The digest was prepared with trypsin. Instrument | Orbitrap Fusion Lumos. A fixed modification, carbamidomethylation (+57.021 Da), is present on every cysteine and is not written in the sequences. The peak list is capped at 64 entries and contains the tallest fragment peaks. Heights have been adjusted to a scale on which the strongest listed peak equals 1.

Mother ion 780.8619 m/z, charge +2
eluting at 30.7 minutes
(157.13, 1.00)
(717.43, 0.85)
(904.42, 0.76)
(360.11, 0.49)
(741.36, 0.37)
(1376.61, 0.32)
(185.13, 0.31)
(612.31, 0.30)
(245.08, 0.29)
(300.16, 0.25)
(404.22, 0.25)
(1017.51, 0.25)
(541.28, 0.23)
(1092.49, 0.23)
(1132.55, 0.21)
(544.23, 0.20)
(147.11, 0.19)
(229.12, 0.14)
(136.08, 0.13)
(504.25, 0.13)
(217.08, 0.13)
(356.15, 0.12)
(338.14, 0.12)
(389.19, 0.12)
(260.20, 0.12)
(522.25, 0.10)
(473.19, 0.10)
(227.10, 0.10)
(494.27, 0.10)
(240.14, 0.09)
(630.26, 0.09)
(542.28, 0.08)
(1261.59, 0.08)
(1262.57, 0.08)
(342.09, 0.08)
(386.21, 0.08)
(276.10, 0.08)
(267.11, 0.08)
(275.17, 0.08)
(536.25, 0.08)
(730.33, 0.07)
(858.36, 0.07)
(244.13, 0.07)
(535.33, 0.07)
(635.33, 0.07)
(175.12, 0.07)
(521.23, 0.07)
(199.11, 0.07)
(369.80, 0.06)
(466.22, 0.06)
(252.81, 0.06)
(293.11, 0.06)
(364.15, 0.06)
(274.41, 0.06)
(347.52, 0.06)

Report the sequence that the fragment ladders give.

Taking the precursor at m/z 780.8619 with its charge of 2+, we get a neutral mass of 1559.709 Da.

y ladder as read from the C-terminus, with water plus a proton (19.018) as the base:
y1 147.11: +128.09 = K
y? 275.17: +128.06 = maybe Q, or A + G; order not shown
y? 404.22: +129.05 = E
y? 541.28: +137.06 = H
y? 612.31: +71.03 = A
y? 741.36: +129.05 = E
y? 904.42: +163.06 = Y
y? 1017.51: +113.09 = L/I
y? 1132.55: +115.04 = D
y? 1261.59: +129.04 = E
y? 1376.61: +115.02 = D
Step from the last y ion to MH+: 184.11 = maybe A + L/I; order not shown

The b series goes from the N-terminus, and its starting value is a proton (1.007):
b2 185.13: +184.12 = maybe A + L/I; order not shown
b3 300.16: +115.03 = D
b5 544.23: +244.07 = maybe D + E, or M(+15.99) + P; order not shown

From these steps alone: [184.12]DEDLYEAHE[128.06]K. I and L are not distinguished.

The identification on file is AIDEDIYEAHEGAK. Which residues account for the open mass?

The gap of 184.12 is AI, calculated 184.121.
The gap of 128.06 is GA, calculated 128.059.
Total: 1559.710 Da calculated, 1559.709 Da from the precursor.

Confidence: secure, 99%
Matched peaks:
157.13: a2
904.42: y8
360.11: int(DED)
741.36: y7
1376.61: y12
185.13: b2
612.31: y6
245.08: int(DE)
300.16: b3
404.22: y4
1017.51: y9
541.28: y5
1132.55: y10
544.23: b5
147.11: y1
229.12: int(ID)
136.08: immonium Y
217.08: int(DE-CO)
473.19: int(IDED)
1261.59: y11
342.09: int(DED-H2O)
386.21: y4-H2O
267.11: int(HE)
275.17: y3
521.23: int(EDIY)
293.11: int(YE)
364.15: int(YEA)